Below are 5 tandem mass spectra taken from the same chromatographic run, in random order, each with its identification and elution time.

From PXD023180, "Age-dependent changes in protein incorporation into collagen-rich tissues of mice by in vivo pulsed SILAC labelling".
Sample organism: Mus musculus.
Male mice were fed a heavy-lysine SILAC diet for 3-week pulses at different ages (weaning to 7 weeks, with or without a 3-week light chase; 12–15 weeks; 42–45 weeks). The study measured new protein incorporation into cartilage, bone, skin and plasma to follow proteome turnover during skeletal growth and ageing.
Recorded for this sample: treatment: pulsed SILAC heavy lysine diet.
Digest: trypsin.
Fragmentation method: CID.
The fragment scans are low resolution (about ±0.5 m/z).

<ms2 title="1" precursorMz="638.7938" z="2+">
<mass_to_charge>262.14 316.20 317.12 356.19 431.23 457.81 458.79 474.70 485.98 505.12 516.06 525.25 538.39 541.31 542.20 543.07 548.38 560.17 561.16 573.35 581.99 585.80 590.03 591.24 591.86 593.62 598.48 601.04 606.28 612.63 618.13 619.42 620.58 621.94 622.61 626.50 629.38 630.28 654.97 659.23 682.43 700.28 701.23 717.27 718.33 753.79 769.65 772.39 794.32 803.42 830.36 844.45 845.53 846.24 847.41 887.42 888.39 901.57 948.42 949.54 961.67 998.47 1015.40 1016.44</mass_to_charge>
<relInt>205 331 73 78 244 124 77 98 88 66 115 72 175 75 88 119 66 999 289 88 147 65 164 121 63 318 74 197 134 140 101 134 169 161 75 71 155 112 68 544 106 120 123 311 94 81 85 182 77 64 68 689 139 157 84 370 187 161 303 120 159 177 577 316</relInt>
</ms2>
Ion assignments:
ion	m/z
y4	560.17
y8	1015.40
y5	659.23
y7	887.42
y2	316.20
y8 isotope	1016.44
b6	717.27
y4 isotope	561.16
y3	431.23
b2	262.14
y7 isotope	888.39
y6	772.39
y8-NH3	998.47
b7	846.24
y9 2+	581.99
b6-NH3	700.28
b5	618.13
b6 isotope	718.33
y4-H2O	542.20
b7 isotope	847.41
b4	505.12
Rank 1: NM(ox)QDLVEDYK(+6) [confident]
Retention time: 35.5 min

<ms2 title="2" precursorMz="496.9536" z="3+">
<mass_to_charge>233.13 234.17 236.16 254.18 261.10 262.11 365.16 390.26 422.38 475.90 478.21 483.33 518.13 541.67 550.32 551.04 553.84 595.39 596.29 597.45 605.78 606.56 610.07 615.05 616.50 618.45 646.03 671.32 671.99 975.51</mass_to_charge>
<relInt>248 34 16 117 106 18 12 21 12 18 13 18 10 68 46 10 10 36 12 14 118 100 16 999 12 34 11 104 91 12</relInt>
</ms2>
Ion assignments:
ion	m/z
y10 2+	615.05
a2	233.13
y10-H2O 2+	605.78
y2	254.18
b2	261.10
y11 2+	671.32
y9 2+	550.32
y5	595.39
b3	390.26
y5 isotope	596.29
Rank 1: FLEQQNK(+6)VLETK(+6) [confident]
Retention time: 33.3 min

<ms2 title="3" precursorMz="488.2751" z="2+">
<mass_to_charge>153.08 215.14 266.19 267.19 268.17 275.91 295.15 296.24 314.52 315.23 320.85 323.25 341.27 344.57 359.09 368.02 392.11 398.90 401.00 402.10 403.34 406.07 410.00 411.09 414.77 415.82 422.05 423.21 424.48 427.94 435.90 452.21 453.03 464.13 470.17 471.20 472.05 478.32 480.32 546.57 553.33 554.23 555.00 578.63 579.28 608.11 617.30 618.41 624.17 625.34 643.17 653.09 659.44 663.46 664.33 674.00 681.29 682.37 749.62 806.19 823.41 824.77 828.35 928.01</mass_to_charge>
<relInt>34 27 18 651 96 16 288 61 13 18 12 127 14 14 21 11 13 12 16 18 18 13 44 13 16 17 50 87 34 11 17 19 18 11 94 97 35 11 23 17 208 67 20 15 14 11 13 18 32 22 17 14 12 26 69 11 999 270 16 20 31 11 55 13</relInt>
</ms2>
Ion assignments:
ion	m/z
y6	681.29
a2	267.19
b2	295.15
y6 isotope	682.37
y5	553.33
y3	323.25
b3	423.21
y6-NH3	664.33
b4	554.23
y7	828.35
y1	153.08
b7	823.41
y6-H2O	663.46
Rank 1: FFQMVGLK(+6) [confident]
Retention time: 51.9 min

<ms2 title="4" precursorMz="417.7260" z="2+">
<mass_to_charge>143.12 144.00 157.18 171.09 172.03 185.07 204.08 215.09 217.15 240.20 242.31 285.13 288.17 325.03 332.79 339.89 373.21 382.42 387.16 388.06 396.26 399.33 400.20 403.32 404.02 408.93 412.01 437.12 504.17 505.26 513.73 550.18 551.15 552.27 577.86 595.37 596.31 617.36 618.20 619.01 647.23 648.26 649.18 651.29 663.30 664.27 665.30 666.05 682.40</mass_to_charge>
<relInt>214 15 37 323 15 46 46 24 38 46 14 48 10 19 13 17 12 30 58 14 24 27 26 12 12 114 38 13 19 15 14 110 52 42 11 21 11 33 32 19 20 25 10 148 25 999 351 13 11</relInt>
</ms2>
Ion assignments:
ion	m/z
y5	664.27
y5 isotope	665.30
b2	171.09
a2	143.12
precursor-H2O 2+	408.93
y4	550.18
y3	387.16
y4 isotope	551.15
b3	285.13
y2	240.20
b5	595.37
y5-NH3	647.23
y3 isotope	388.06
b5 isotope	596.31
Rank 1: AVNYFSK(+6) [confident]
Retention time: 31.5 min

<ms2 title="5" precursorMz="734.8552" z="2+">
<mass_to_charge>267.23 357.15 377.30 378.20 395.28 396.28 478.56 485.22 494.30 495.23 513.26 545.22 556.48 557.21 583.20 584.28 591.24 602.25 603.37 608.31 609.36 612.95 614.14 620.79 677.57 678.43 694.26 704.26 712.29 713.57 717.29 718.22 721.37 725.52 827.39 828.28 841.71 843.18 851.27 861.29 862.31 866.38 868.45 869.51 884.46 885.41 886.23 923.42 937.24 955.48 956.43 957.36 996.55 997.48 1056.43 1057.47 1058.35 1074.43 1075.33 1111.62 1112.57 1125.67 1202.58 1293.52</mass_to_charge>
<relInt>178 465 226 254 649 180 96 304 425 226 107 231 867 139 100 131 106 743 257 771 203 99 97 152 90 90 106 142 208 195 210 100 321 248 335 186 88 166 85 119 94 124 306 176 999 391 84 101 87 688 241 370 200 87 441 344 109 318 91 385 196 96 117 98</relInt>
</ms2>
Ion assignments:
ion	m/z
y5	608.31
y3	395.28
b9-H2O	1056.43
y4	494.30
b8-H2O	957.36
b9-H2O isotope	1057.47
y6	721.37
b9	1074.43
y7	868.45
y3-NH3	378.20
y3-H2O	377.30
y5 isotope	609.36
y8	996.55
y3 isotope	396.28
y2	267.23
y7 isotope	869.51
y10 2+	620.79
b5-NH3	584.28
b7	861.29
b10	1202.58
b5-H2O	583.20
y9	1125.67
b9 isotope	1075.33
y8 isotope	997.48
Rank 1: EVDEQM(ox)LNVQNK(+6) [confident]
Retention time: 30.8 min